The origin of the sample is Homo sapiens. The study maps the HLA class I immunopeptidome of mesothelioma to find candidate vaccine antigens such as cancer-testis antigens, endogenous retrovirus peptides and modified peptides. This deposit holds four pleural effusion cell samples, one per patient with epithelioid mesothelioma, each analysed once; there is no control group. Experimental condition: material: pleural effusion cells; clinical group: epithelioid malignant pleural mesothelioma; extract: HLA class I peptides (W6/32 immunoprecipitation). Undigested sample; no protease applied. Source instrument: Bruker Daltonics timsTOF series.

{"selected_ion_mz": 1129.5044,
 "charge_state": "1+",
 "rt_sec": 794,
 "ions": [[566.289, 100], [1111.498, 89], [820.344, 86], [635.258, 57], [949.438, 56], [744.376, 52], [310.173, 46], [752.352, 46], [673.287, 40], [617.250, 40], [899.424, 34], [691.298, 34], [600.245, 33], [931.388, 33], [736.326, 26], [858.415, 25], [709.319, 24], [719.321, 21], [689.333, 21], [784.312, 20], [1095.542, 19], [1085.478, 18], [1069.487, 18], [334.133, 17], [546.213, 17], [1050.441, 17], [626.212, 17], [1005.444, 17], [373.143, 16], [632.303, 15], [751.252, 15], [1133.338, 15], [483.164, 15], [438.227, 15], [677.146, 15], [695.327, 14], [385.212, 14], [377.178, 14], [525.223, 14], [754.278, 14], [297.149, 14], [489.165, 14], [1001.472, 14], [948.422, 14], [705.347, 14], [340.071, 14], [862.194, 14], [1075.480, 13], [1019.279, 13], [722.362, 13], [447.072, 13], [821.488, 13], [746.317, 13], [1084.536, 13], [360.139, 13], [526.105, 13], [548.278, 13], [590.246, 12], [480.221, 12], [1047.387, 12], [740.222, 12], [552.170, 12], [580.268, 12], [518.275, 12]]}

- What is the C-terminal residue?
  The residue is tyrosine (Y).

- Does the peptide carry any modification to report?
  No, there is none to report.

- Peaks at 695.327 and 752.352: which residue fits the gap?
  It works out to 57.025, which fits glycine (G) (residue mass 57.021).

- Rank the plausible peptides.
  ETFGEAGQKY, very strong, 99%

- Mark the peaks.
  - y2, 310.173
- y3, 438.227
- y5, 566.289
- y6, 695.327
- y7, 752.352
- y8, 899.424
- b6, 635.258
- b8, 820.344
- b9, 948.422
- b5-H2O, 546.213
- b6-H2O, 617.250
- b9-NH3, 931.388
- parent-H2O, 1111.498
- internal FGE, 334.133
- internal AGQK, 385.212